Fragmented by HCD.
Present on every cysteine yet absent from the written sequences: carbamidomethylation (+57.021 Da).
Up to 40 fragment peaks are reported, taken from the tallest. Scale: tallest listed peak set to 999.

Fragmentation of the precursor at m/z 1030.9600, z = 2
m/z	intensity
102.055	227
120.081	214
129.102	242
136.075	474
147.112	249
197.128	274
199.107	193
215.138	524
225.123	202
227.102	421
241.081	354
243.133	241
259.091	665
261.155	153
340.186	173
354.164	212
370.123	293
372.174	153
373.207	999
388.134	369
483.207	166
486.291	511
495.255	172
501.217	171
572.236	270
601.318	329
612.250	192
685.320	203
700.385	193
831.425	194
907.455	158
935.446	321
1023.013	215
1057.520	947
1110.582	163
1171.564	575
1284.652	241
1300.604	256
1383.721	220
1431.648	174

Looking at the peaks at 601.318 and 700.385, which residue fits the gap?
Here the gap is 99.067, a match for valine (V) with its residue mass of 99.068.

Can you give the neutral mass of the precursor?
It comes to 2059.905 Da, via (m/z − 1.00728) × 2.

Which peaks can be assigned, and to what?
* 147.112 = y1 +K
* 373.207 = y3 +PE
* 486.291 = y4 +L
* 601.318 = y5 +D
* 700.385 = y6 +V
* 831.425 = y7 +M
* 1057.520 = y9 +PE
* 1171.564 = y10 +N
* 1300.604 = y11 +E
* 1431.648 = y12 +M
* 243.133 = b2 +EI
* 372.174 = b3 +E
* 501.217 = b4 +E
* 129.102 = y1-18
* 225.123 = b2-18
* 354.164 = b3-18
* 483.207 = b4-18
* 612.250 = b5-18
* 102.055 = a1
* 215.138 = a2
* 199.107 = int. PE-28
* 227.102 = int. PE
* 241.081 = int. EE-18
* 259.091 = int. EE
* 340.186 = int. LPE
* 370.123 = int. EEE-18
* 388.134 = int. EEE
* 572.236 = int. PEMVD
* 685.320 = int. PEMVDL

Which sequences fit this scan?
EIEEEMENPEMVDLPEK (0.90)

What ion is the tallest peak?
It is y3 at m/z 373.207: the last 3 residues (PEK), charge 1+.